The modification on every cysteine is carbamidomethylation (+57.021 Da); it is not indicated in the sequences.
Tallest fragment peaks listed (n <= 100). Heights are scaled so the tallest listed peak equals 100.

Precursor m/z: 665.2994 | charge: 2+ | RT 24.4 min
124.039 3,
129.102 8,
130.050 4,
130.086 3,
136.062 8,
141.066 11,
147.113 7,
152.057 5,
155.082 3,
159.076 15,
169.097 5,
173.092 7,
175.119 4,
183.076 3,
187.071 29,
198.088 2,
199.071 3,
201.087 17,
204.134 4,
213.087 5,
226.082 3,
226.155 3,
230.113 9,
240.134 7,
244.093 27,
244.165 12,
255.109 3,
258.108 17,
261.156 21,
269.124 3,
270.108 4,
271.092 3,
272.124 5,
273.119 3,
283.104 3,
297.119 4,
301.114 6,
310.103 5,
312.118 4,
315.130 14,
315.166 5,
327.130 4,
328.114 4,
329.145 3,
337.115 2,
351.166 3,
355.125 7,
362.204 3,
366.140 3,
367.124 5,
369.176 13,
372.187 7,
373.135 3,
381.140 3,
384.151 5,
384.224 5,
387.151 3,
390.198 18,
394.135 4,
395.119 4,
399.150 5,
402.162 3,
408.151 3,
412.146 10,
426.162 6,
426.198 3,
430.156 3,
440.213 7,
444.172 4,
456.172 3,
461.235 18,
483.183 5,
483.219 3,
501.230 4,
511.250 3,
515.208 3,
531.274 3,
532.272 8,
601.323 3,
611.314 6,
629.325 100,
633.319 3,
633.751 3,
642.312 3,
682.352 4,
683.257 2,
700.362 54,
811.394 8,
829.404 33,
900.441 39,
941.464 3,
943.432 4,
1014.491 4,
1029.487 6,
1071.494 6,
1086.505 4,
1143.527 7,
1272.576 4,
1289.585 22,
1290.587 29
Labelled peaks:
147.113,y1
204.134,y2
261.156,y3
390.198,y4
461.235,y5
532.272,y6
629.325,y7
315.166,y7²⁺
700.362,y8
829.404,y9
900.441,y10
1029.487,y11
1086.505,y12
1143.527,y13
1272.576,y14
187.071,b2
244.093,b3
301.114,b4
430.156,b5
129.102,y1-H2O
130.086,y1-NH3
372.187,y4-H2O
611.314,y7-H2O
682.352,y8-H2O
811.394,y9-H2O
226.082,b3-H2O
283.104,b4-H2O
412.146,b5-H2O
483.183,b6-H2O
683.257,b8-H2O
159.076,a2
273.119,a4
402.162,a5
169.097,int(AP)
173.092,int(EA-CO)
183.076,int(EA-H2O)
201.087,int(EA)
240.134,int(APA)
258.108,int(GEA)
272.124,int(AEA)
315.130,int(GGEA)
329.145,int(AAEG)
369.176,int(AEAP)
373.135,int(EGGE)
387.151,int(GEAE)
426.198,int(PAAEG)
483.219,int(PAAEGG)
Possible peptides:
1. GEGGEAEAPAAEGGK (confident, 99%)
Molecular formula: C53H84N16O24 | Theoretical neutral mass: 1328.5844 Da | Precursor error: -0.1 ppm | Share of listed intensity explained: 68% | Source protein: Myristoylated alanine-rich C-kinase substrate (MARCKS, P29966) | Protein positions: 179-193 | Measured neutral mass: 1328.584 Da | Stretches of unproven order: none

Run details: Derived from Homo sapiens. Recorded for this sample: clinical group: histologically normal; time: fetal; material: brain; extract: basic reversed-phase peptide fractionation; method: basic reversed-phase fractionation, LTQ Orbitrap Elite; fraction: 22. The fragments were produced by HCD.